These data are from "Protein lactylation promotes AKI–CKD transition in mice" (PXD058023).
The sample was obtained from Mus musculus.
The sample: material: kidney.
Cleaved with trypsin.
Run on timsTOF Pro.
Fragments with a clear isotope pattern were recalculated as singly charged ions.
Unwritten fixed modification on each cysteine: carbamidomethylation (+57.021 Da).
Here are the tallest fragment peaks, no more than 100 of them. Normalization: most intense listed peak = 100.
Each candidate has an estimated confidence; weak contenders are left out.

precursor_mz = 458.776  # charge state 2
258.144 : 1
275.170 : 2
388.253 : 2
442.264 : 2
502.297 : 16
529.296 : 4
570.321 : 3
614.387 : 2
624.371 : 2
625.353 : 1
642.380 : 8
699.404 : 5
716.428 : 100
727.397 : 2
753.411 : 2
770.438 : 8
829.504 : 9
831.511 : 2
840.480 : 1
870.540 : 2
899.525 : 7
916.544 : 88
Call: SIK(hib)NIQK
ID confidence: tentative, 45%
Not ruled out: SLKEALQK, tentative, 40%
Precursor neutral mass: 915.537 Da
Peak assignments (top candidate): 258.144 -> y2-NH3, 275.170 -> y2, 388.253 -> y3, 442.264 -> int. IK(hib)N, 502.297 -> y4, 529.296 -> b4, 570.321 -> int. K(hib)NIQ, 614.387 -> a5, 624.371 -> b5-H2O, 625.353 -> b5-NH3, 642.380 -> b5, 699.404 -> y5-NH3, 716.428 -> y5, 753.411 -> b6-NH3, 770.438 -> b6, 829.504 -> y6, 916.544 -> prec